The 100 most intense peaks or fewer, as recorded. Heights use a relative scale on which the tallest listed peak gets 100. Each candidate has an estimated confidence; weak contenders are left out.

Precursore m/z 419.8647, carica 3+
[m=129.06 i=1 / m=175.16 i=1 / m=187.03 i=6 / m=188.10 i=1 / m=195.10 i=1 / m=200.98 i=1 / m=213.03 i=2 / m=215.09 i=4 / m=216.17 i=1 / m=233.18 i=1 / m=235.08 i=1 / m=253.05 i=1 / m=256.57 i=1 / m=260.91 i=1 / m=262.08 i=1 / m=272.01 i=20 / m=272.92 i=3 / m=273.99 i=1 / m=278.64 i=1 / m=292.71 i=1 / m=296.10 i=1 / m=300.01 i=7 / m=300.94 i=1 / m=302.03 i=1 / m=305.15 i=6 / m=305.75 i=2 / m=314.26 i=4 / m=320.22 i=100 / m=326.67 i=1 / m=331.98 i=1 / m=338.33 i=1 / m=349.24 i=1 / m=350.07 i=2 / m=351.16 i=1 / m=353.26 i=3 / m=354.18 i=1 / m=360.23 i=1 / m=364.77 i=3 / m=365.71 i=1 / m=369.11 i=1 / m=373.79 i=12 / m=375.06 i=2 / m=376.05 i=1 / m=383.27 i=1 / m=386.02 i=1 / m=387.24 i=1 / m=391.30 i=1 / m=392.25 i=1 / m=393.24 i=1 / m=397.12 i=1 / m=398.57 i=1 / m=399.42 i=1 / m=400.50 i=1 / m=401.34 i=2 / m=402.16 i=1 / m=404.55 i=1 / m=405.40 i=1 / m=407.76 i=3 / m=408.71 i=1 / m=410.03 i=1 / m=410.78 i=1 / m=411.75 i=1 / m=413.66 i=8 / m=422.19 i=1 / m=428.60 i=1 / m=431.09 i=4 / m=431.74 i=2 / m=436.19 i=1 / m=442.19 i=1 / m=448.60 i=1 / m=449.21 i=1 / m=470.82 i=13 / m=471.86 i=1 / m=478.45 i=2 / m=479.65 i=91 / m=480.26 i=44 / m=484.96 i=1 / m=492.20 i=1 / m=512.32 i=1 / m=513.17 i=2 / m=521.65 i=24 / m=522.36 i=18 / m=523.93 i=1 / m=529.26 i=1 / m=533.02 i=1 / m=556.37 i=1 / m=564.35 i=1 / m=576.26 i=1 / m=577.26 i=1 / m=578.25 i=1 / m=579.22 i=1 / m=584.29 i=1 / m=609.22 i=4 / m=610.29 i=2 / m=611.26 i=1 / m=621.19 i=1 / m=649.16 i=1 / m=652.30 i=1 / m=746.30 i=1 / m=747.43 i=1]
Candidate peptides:
#1 C(pyrocam)GVPDHPHLSR (fair, 70%)
Peaks accounted for:
ion	m/z
a3	272.01
b3	300.01
y5(2+)	305.15
y8(3+)	320.22
y9(3+)	353.26
y6(2+) or b7(2+)	373.79
y3	375.06
y3 M+1	376.05
y7(2+)	431.09
y8-H2O(2+)	470.82
y8(2+)	479.65
y5	609.22
y5 M+1	610.29

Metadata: MS instrument: Orbitrap Fusion ETD | fragmentation: CID. Fragments were measured at unit resolution, so match them within 0.5 m/z. Sample: chemically synthesised peptides.